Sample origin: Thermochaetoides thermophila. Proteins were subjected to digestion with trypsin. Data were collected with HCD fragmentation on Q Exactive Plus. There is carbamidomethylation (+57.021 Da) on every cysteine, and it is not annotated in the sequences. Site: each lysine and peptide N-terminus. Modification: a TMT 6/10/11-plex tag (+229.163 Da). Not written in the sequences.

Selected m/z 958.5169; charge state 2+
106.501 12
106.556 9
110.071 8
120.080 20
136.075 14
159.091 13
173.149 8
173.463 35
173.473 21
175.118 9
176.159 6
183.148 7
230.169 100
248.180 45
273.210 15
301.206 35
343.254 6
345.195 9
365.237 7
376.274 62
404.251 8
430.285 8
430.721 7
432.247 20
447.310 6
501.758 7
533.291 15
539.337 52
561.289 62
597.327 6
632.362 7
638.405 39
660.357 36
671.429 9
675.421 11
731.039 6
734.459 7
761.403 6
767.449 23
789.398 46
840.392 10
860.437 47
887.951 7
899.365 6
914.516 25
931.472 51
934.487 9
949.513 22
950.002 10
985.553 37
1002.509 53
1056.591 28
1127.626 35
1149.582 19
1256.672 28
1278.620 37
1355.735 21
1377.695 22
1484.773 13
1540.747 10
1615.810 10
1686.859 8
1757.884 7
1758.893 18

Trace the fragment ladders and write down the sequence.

The precursor m/z of 958.5169 at charge 2+ translates to a neutral mass of 1915.019 Da.

Stepping through the y ions from the C-terminus, beginning from water plus a proton (19.018):
y1 376.274: +357.256 = K(+229.16)
y2 539.337: +163.063 = Y
y3 638.405: +99.068 = V
y4 767.449: +129.044 = E
y5 914.516: +147.067 = F
y6 985.553: +71.037 = A
y7 1056.591: +71.038 = A
y8 1127.626: +71.035 = A
y9 1256.672: +129.046 = E
y10 1355.735: +99.063 = V
y11 1484.773: +129.038 = E
y12 1615.810: +131.037 = M
The whole peptide (MH+) lies 300.22 above the last y ion, matching A with the terminal +229.16

Reading from the N-terminal end, the b series starts at a proton (1.007):
b1 301.206: +300.199 = A with the terminal +229.16
b2 432.247: +131.041 = M
b3 561.289: +129.042 = E
b4 660.357: +99.068 = V
b5 789.398: +129.041 = E
b6 860.437: +71.039 = A
b7 931.472: +71.035 = A
b8 1002.509: +71.037 = A
b9 1149.582: +147.073 = F
b10 1278.620: +129.038 = E
b11 1377.695: +99.075 = V
b12 1540.747: +163.052 = Y
Last b -> MH+ - H2O (whole peptide): 357.27 = K(+229.16)

Matched to AMEVEAAAFEVYK, 1915.017 Da calc.

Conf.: 99%
Assignments: immonium F 120.080 | immonium Y 136.075 | intact tag 230.169 | a1 273.210 | b1 301.206 | y1 376.274 | a2 404.251 | b2 432.247 | a3 533.291 | y2 539.337 | b3 561.289 | a4 632.362 | y3 638.405 | b4 660.357 | a5 761.403 | y4 767.449 | b5 789.398 | b6 860.437 | y5 914.516 | b7 931.472 | precursor-H2O^2 949.513 | precursor-NH3^2 950.002 | y6 985.553 | b8 1002.509 | y7 1056.591 | y8 1127.626 | b9 1149.582 | y9 1256.672 | b10 1278.620 | y10 1355.735 | b11 1377.695 | y11 1484.773 | b12 1540.747 | y12 1615.810